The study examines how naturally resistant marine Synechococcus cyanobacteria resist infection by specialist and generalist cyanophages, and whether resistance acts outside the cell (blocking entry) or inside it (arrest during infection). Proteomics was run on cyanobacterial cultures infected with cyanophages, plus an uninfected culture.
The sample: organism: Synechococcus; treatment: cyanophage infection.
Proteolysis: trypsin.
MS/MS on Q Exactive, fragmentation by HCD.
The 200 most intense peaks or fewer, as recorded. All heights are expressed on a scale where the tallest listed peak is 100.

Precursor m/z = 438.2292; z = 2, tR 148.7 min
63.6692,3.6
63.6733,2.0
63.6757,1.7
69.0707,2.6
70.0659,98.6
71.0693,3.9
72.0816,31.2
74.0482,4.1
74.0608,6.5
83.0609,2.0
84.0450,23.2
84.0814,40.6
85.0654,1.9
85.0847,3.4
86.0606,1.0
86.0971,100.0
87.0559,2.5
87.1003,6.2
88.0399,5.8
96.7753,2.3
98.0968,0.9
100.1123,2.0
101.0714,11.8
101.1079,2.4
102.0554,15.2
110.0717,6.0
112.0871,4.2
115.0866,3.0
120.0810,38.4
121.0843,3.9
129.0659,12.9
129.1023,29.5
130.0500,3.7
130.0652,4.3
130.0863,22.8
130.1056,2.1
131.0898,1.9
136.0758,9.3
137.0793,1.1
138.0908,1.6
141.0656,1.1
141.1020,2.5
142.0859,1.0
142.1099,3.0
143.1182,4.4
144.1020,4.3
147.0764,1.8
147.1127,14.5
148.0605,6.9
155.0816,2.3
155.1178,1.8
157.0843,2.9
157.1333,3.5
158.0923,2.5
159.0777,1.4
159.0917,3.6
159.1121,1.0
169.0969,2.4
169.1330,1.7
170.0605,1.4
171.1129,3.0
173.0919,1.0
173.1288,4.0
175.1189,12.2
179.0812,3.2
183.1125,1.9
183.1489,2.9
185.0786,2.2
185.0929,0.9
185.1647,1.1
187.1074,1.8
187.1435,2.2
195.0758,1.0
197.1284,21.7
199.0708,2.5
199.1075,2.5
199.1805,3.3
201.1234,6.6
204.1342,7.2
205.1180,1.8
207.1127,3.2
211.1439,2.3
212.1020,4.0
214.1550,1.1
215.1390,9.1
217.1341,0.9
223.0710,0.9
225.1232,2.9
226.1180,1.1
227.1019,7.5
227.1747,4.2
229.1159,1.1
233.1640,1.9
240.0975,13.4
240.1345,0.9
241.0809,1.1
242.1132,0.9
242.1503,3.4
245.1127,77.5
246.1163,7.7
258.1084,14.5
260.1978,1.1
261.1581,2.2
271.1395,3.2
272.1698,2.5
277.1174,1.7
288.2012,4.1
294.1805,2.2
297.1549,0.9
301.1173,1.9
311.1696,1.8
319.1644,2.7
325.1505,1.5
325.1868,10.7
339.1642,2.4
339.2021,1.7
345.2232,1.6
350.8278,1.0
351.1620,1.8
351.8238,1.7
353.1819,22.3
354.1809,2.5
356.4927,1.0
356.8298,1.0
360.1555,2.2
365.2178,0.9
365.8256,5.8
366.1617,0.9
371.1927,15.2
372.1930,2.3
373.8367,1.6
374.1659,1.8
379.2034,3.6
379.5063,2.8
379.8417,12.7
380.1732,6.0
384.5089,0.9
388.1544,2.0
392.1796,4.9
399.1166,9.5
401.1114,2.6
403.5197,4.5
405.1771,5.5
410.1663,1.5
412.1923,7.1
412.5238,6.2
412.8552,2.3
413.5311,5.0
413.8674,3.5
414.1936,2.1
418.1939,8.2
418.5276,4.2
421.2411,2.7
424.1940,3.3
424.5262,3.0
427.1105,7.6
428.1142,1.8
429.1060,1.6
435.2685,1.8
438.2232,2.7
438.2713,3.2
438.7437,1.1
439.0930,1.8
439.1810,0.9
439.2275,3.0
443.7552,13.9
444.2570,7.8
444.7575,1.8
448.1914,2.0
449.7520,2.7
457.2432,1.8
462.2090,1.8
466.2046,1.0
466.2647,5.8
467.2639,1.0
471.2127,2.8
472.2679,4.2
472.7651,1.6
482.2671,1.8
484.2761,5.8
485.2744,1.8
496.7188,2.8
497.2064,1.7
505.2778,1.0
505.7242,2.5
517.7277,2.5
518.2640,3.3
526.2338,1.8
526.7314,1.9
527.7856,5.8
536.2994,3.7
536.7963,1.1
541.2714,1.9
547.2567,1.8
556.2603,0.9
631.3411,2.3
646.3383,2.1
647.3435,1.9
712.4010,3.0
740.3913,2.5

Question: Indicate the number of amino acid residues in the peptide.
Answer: Length: 7 residues.

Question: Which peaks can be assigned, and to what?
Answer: y1 +E at 148.0605 | y2 +P at 245.1127 | y3 +F at 392.1796 | b2 +EQ at 258.1084 | b3 +L at 371.1927 | b4 +I at 484.2761 | b5 +F at 631.3411 | y1-H2O at 130.0500 | y2-H2O at 227.1019 | y3-H2O at 374.1659 | b2-H2O at 240.0975 | b2-NH3 at 241.0809 | b3-H2O at 353.1819 | b4-H2O at 466.2647 | a1 at 102.0554 | p++ at 438.2232 | int. LI-CO at 199.1805 | int. QL-CO at 214.1550 | int. LI at 227.1747 | int. IF-CO at 233.1640 | int. QL at 242.1503 | int. IF at 261.1581 | imm(P) at 70.0659 | imm(E-H2O) at 84.0450 | imm(L/I) at 86.0971 | imm(Q) at 101.0714 | imm(F) at 120.0810 | imm(P) 13C at 71.0693 | imm(L/I) 13C at 87.1003 | imm(F) 13C at 121.0843 | y2 13C at 246.1163 | b3-H2O 13C at 354.1809 | b3 13C at 372.1930 | b4-H2O 13C at 467.2639 | b4 13C at 485.2744

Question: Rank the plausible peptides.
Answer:
1) EQLIFPE 95%

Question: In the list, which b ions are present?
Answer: b2, b3, b4 and b5.